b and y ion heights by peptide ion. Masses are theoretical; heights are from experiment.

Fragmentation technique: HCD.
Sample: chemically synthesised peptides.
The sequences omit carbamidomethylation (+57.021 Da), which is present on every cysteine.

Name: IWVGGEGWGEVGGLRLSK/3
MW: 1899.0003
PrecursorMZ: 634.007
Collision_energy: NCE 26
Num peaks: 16
147.113 5 y1
234.145 1 y2
300.171 41 b2
399.239 5 b3
601.338 1 y11^2
629.849 4 y12^2
673.436 2 y6
694.370 1 y13^2
722.881 7 y14^2
730.457 6 y7
751.392 55 y15^2
800.926 100 y16^2
829.525 3 y8
877.455 1 b17^2
893.965 13 y17^2
1015.589 3 y10

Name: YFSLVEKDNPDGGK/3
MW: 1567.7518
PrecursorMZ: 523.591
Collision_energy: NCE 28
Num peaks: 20
147.113 3 y1
204.134 1 y2
237.121 2 y5^2
261.156 8 y3
311.139 15 b2
376.183 1 y4
398.171 4 b3
415.704 2 y8^2
473.235 6 y5
480.225 6 y9^2
529.759 21 y10^2
586.301 13 y11^2
587.278 5 y6
610.324 1 b5
629.817 100 y12^2
702.305 5 y7
703.352 29 y13^2
830.400 4 y8
959.443 6 y9
1058.511 2 y10

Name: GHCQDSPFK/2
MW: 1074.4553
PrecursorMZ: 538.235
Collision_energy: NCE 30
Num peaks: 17
147.113 25 y1
195.088 100 b2
294.181 6 y2
355.118 17 b3
391.234 19 y3
391.648 6 b7^2
441.195 3 y7^2
478.266 37 y4
483.177 3 b4
509.724 30 y8^2
593.293 10 y5
598.204 24 b5
685.236 15 b6
721.352 19 y6
782.289 3 b7
881.382 100 y7
929.357 13 b8

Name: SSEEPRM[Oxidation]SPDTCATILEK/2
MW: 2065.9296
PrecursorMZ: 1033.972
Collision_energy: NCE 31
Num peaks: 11
147.113 54 y1
276.155 62 y2
389.239 100 y3
433.157 15 b4
502.324 23 y4
686.310 14 b6
783.314 20 b14^2
817.897 49 y14^2
920.378 20 b8
935.487 16 y8
1017.431 17 b9

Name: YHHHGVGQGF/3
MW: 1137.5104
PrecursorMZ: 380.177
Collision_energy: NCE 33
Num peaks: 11
166.086 100 y1
223.108 25 y2
288.127 8 b4^2
301.130 46 b2
316.638 25 b5^2
366.172 10 b6^2
394.683 36 b7^2
438.188 16 b3
458.712 9 b8^2
632.269 14 b5
731.337 9 b6

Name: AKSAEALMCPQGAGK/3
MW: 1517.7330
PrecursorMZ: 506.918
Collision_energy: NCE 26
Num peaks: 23
147.113 2 y1
200.139 2 b2
204.134 4 y2
275.171 2 y3
279.156 20 y6^2
332.193 11 y4
336.190 4 b7^2
358.208 1 b4
359.171 18 y7^2
401.710 5 b8^2
424.691 6 y8^2
460.251 5 y5
481.233 1 y9^2
481.725 1 b9^2
487.251 4 b5
557.304 100 y6
558.288 38 b6
671.372 50 b7
717.335 41 y7
802.413 29 b8
848.375 19 y8
961.459 1 y9
962.443 5 b9

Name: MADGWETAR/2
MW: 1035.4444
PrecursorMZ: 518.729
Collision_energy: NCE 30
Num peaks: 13
175.119 6 y1
203.085 25 b2
246.156 3 y2
318.112 8 b3
331.666 1 y5^2
347.204 13 y3
375.133 3 b4
476.246 30 y4
561.213 1 b5
662.326 16 y5
719.347 50 y6
834.374 100 y7
905.411 60 y8

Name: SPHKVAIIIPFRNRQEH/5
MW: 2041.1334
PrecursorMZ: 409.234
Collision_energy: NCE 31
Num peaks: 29
156.077 24 y1
185.092 7 b2
225.627 1 b4^2
285.119 1 y2
310.679 1 b6^2
322.151 3 b3
361.853 12 y8^3
367.221 2 b7^2
399.548 5 y9^3
413.178 1 y3
420.215 1 y6^2
423.763 1 b8^2
437.242 1 y10^3
450.246 1 b4
474.937 1 y11^3
493.749 2 y7^2
498.616 1 y12^3
542.276 100 y8^2
574.337 1 y14^3
598.818 35 y9^2
620.023 1 y15^3
620.352 3 b6
655.360 42 y10^2
683.322 1 y5
711.902 4 y11^2
733.436 1 b7
747.420 4 y12^2
796.955 2 y13^2
1083.544 1 y8

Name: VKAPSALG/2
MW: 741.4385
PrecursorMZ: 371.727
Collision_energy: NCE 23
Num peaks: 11
189.123 33 y2
228.171 7 b2
260.160 1 y3
277.668 4 b6^2
299.208 5 b3
334.211 3 b7^2
444.245 6 y5
515.282 8 y6
554.330 100 b6
643.377 13 y7
667.414 3 b7

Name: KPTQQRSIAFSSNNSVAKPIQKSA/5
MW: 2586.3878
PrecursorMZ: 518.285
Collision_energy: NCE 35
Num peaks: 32
177.087 14 y2
226.155 13 b2
228.134 2 b4^2
305.182 17 y3
322.192 13 y6^2
370.214 4 b6^2
386.240 9 y7^2
413.730 6 b7^2
421.758 21 y8^2
433.241 9 y4
455.261 2 b4
470.272 26 b8^2
471.293 21 y9^2
505.791 100 b9^2
514.809 19 y10^2
546.325 3 y5
549.613 2 b15^3
550.293 2 y16^3
571.830 10 y11^2
579.325 43 b10^2
583.320 2 b5
606.315 2 b17^3
622.841 21 b11^2
628.852 3 y12^2
643.377 40 y6
672.367 3 y13^2
715.884 2 y14^2
723.378 17 b13^2
771.472 5 y7
780.400 3 b14^2
842.509 8 y8
1010.574 2 b9

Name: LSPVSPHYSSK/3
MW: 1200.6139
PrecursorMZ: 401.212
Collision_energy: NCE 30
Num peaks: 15
147.113 15 y1
201.123 54 b2
234.145 11 y2
311.153 22 y5^2
321.177 20 y3
359.680 38 y6^2
403.196 36 y7^2
452.730 15 y8^2
484.240 41 y4
501.256 55 y9^2
544.772 12 y10^2
621.299 37 y5
718.352 74 y6
805.384 100 y7
904.452 34 y8

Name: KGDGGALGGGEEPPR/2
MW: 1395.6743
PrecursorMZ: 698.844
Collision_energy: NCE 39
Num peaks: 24
175.119 23 y1
186.124 6 b2
272.172 7 y2
301.151 15 b3
358.172 2 b4
369.224 100 y3
415.194 4 b5
486.231 13 b6
498.267 16 y4
599.315 9 b7
627.310 1 y5
656.336 1 b8
684.331 6 y6
741.353 18 y7
770.379 1 b10
798.374 69 y8
899.422 6 b11
911.458 34 y9
982.495 13 y10
1028.464 8 b12
1039.517 13 y11
1096.538 36 y12
1211.565 10 y13
1268.587 36 y14

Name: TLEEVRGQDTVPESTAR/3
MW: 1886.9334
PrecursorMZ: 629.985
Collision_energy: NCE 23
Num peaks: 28
175.119 1 y1
215.139 23 b2
330.669 62 y6^2
344.182 4 b3
347.204 1 y3
380.203 2 y7^2
434.236 6 y4
457.241 1 b8^2
473.224 2 b4
514.754 4 b9^2
563.278 4 y5
565.278 20 b10^2
572.293 1 b5
614.812 5 b11^2
658.831 3 y12^2
660.331 100 y6
708.365 6 y13^2
728.394 1 b6
759.400 3 y7
772.887 12 y14^2
837.408 68 y15^2
860.447 2 y8
893.950 2 y16^2
913.474 1 b8
975.474 1 y9
1028.501 2 b9
1129.548 8 b10
1228.617 13 b11

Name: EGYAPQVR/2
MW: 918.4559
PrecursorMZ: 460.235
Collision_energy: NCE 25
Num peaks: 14
175.119 3 y1
187.071 4 b2
250.153 37 y4^2
274.187 3 y2
285.672 7 y5^2
350.135 6 b3
367.203 1 y6^2
395.714 1 y7^2
402.246 4 y3
421.172 1 b4
499.299 100 y4
570.336 19 y5
733.399 5 y6
790.421 2 y7